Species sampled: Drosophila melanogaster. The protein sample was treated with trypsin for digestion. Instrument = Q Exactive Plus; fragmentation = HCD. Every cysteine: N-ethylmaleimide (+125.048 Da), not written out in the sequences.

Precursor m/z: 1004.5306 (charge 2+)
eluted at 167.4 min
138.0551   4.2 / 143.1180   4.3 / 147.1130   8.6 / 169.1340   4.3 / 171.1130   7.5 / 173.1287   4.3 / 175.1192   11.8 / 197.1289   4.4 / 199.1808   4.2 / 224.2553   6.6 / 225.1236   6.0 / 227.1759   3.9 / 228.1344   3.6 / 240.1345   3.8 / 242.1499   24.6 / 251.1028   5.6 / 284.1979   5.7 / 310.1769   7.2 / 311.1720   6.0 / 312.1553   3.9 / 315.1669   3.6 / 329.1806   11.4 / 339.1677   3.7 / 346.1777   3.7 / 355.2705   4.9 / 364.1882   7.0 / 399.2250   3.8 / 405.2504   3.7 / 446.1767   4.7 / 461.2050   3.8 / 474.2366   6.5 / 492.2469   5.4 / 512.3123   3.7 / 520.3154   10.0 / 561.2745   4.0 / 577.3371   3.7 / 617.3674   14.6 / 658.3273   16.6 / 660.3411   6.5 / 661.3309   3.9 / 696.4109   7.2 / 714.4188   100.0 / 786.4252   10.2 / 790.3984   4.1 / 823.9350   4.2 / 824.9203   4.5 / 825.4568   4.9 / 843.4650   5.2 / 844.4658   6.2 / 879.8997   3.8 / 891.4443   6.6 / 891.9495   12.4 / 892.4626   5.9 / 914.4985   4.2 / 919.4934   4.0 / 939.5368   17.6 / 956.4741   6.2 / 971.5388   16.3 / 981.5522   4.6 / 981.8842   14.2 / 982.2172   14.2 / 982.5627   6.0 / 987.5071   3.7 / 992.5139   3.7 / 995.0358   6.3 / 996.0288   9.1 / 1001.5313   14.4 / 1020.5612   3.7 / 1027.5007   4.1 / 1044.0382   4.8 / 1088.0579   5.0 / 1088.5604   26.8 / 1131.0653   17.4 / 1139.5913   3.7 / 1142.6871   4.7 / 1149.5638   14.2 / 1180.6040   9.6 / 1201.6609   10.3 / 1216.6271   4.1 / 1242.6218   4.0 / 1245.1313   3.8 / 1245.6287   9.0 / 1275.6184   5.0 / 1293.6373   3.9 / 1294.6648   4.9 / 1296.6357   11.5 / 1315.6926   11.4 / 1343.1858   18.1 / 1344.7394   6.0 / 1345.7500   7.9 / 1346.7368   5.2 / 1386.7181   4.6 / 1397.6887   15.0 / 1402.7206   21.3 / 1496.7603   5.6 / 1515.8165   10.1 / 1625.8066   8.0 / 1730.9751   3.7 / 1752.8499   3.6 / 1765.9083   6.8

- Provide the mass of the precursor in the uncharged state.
  Multiplying (m/z − 1.00728) by 2 gives a neutral mass of 2007.047 Da.

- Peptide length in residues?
  It contains 18 residues.

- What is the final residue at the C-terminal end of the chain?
  It is arginine (R).

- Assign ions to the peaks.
  175.12 = y1 +R, 561.27 = y5, 658.33 = y6 +P, 786.43 = y7 +K, 1149.56 = y10 +TFD, 1296.64 = y11 +F, 1397.69 = y12 +T, 1496.76 = y13 +V, 1625.81 = y14 +E, 891.44 = y16^2 +GV, 227.18 = b2 +LI, 284.20 = b3 +G, 512.31 = b5 +VE, 199.18 = a2, 996.03 = precursor-NH3^2, 891.95 = y16^2+i

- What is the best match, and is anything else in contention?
  LIGVEVTFTFDKPANSNR - 99%
Probable co-eluting peptide: LQSYLSNLSSAEPPPIYK, charge 2, m/z 1004.03; its peaks: 147.11 = y1, 242.15 = b2, 310.18 = y2, 329.18 = b3, 492.25 = b4, 520.32 = y4, 617.37 = y5, 714.42 = y6, 843.47 = y7, 914.50 = y8, 919.49 = b8, 1001.53 = y9, 1088.56 = y10, 1293.64 = b12, 1315.69 = y12, 1402.72 = y13, 1515.82 = y14, 1765.91 = y16